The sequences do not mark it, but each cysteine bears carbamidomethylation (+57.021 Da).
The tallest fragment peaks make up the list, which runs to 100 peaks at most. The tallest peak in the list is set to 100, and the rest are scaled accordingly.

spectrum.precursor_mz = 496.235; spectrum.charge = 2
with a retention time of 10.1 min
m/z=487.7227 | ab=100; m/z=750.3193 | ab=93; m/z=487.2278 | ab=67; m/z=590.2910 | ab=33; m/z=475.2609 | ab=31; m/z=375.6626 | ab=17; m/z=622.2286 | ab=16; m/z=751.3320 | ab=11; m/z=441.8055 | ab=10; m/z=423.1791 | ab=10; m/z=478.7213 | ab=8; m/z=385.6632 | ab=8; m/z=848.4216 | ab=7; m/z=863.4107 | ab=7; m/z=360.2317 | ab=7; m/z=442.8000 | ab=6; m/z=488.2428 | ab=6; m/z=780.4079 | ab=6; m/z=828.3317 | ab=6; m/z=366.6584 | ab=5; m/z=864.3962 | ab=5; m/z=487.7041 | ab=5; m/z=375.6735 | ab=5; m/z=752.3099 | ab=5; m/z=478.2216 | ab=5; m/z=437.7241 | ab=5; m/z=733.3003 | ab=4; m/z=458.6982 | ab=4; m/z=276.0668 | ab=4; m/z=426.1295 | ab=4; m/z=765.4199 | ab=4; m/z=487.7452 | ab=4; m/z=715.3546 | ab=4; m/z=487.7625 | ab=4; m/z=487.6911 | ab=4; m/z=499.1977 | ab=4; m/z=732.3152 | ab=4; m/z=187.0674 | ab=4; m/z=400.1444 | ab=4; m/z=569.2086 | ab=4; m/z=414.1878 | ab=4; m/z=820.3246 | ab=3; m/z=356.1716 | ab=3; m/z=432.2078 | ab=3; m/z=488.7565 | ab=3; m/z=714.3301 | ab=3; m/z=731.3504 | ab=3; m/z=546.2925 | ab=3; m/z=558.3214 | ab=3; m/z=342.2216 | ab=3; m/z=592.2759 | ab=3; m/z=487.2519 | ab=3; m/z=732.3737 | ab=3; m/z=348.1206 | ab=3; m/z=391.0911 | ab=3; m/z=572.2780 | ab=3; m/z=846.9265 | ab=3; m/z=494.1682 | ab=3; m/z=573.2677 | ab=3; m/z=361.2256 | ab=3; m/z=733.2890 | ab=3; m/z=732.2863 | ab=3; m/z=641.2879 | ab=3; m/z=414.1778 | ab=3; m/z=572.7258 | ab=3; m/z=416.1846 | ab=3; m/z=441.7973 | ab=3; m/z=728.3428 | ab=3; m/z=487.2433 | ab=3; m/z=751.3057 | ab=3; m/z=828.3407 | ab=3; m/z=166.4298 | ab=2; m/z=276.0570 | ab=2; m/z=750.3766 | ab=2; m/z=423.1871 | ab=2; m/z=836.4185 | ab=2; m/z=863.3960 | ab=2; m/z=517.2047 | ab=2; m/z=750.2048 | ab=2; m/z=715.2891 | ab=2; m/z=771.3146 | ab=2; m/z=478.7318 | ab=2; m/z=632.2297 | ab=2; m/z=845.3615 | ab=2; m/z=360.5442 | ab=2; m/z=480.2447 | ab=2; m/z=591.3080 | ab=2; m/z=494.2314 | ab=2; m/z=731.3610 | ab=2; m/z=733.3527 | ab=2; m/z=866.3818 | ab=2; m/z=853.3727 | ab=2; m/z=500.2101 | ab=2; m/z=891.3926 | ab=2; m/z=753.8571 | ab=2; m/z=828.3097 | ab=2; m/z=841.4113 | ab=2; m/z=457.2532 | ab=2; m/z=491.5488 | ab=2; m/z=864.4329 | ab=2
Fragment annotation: 487.7227 -> precursor-NH3++ | 750.3193 -> y6 | 487.2278 -> precursor-H2O++ | 590.2910 -> y5 | 475.2609 -> y4 | 375.6626 -> y6++ | 423.1791 -> b7++ | 385.6632 -> b6-H2O++ | 863.4107 -> y7 | 360.2317 -> y3 | 828.3317 -> b7-NH3 | 366.6584 -> y6-H2O++ | 499.1977 -> b4-H2O | 732.3152 -> y6-H2O | 432.2078 -> y7++ | 342.2216 -> y3-H2O | 391.0911 -> internal CDD | 572.2780 -> y5-H2O | 573.2677 -> y5-NH3 | 733.2890 -> y6-NH3 | 414.1778 -> b7-H2O++ | 517.2047 -> b4 | 771.3146 -> b6-NH3 | 632.2297 -> b5 | 845.3615 -> b7 | 457.2532 -> y4-H2O
Proposed sequence: QICDDRGK
ID confidence: 99%
Not ruled out: none in contention
PTMs: only the fixed ones
Elemental formula: C38H66N14O15S
Monoisotopic mass: 990.4553 Da
Cleavages seen: 6 of 7
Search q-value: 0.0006
Protein: dTDP-4-dehydrorhamnose 3,5-epimerase (NEF87_004329, A0ABY6I012)
Organism: Candidatus Lokiarchaeum
Measured neutral mass: 990.455 Da

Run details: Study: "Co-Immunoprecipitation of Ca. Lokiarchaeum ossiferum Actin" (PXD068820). Biological source: Candidatus Lokiarchaeum ossiferum. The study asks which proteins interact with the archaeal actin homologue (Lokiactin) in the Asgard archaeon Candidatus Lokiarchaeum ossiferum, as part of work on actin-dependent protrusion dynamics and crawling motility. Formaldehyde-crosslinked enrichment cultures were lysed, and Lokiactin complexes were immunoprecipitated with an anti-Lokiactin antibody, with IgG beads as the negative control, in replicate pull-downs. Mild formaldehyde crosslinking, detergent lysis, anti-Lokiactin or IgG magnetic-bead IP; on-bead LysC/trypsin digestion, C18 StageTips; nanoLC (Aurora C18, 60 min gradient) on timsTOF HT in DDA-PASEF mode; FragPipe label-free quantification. Sample details: material: formaldehyde-crosslinked cell lysate; treatment: anti-Lokiactin antibody pull-down; extract: immunoprecipitation, on-bead digest. The peptides result from digestion with trypsin. Recorded on timsTOF HT.